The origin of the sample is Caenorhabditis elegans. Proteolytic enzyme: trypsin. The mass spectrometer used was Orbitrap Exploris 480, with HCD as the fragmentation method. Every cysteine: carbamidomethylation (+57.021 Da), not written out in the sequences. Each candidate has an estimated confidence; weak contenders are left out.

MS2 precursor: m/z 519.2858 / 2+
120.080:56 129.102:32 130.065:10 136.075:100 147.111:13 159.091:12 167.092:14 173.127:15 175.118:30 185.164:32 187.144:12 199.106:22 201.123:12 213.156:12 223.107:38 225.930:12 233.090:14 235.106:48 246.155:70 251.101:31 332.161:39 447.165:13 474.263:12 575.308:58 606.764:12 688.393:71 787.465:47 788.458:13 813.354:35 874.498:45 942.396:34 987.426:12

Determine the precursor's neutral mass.
Multiplying (m/z − 1.00728) by 2 gives a neutral mass of 1036.557 Da.

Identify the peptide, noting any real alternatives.
#1 YSVLTIDAR | 0.99

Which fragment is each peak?
136.08 imm Y
175.12 y1
185.16 internal-VL-CO
213.16 internal-VL
223.11 a2
233.09 b2-H2O
246.16 y2
251.10 b2
332.16 b3-H2O
474.26 y4
575.31 y5
688.39 y6
787.47 y7
874.50 y8

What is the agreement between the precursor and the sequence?
The calculated m/z equals 519.2849; accordingly, the error equals +1.7 ppm.